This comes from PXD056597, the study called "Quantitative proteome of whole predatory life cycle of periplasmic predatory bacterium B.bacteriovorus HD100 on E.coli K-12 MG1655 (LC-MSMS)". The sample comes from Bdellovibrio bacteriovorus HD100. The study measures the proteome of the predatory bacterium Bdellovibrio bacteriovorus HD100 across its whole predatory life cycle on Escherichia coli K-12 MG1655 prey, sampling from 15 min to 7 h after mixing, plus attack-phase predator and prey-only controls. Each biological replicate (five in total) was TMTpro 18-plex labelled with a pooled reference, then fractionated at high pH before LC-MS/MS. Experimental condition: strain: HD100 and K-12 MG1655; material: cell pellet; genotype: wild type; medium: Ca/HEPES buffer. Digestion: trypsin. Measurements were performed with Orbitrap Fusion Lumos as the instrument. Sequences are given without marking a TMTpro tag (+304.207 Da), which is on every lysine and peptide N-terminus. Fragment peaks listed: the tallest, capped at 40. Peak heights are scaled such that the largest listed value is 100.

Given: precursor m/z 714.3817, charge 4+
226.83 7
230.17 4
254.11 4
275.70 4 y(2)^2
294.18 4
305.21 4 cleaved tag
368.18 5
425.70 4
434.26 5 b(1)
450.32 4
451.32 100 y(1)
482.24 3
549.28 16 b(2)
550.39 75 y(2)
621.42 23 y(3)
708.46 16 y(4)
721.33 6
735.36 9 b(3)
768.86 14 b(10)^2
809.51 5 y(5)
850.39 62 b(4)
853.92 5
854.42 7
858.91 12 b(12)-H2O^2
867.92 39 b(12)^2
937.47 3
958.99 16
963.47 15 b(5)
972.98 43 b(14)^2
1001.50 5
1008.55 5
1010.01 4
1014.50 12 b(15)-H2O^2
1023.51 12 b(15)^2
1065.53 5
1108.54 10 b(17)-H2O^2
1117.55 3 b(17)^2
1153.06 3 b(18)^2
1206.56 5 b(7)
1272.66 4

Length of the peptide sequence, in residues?
20 residues long.

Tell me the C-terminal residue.
K, that is, lysine.

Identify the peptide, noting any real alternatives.
EDWDLQDSSRPTPLTTSAVK
Posterior probability: 99%
Other contenders: n/a

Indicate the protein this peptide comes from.
Putative cytochrome c biogenesis protein (Bd1604, Q6MMM2), residues 303 to 322.

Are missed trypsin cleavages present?
No missed sites.

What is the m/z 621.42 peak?
m/z: 621.42 | Ion: y(3) | Description: the last 3 residues (AVK), charge 1+

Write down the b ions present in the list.
b1, b2, b3, b4, b5, b7, b10, b12, b14, b15, b17 and b18.